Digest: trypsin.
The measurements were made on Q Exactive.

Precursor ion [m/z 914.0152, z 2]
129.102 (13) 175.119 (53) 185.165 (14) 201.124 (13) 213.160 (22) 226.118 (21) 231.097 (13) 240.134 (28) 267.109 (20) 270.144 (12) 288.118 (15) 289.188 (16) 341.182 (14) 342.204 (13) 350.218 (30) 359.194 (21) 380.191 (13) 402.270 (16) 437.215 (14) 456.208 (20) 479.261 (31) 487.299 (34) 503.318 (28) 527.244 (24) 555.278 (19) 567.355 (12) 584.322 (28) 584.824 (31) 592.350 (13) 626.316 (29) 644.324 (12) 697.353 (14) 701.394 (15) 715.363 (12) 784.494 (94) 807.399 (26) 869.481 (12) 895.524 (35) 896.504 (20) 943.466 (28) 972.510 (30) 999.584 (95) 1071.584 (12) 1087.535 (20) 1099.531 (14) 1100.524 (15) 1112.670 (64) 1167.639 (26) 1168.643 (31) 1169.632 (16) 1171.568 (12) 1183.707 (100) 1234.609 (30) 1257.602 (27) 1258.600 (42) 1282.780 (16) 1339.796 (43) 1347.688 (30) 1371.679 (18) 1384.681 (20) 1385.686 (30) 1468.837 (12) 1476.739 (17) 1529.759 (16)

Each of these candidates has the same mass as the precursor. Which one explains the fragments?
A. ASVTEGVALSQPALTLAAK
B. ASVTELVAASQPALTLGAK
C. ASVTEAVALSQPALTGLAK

It's A: ASVTEGVALSQPALTLAAK. b and y ions matched: 14 for A, 3 for B and 3 for C.

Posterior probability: 99%
Ions assigned: {"y1-18": 129.102, "y2-17": 201.124, "QP internal": 226.118, "TE internal": 231.097, "b3-18": 240.134, "TEG internal": 288.118, "y3": 289.188, "b4-18": 341.182, "b4": 359.194, "y4": 402.270, "y5": 503.318, "b6-18": 527.244, "y12^2+": 592.350, "b7-18": 626.316, "b7": 644.324, "b8-18": 697.353, "b8": 715.363, "y8": 784.494, "y9-17": 895.524, "y10": 999.584, "y11": 1112.670, "y12": 1183.707, "y13": 1282.780, "y14": 1339.796, "y15": 1468.837}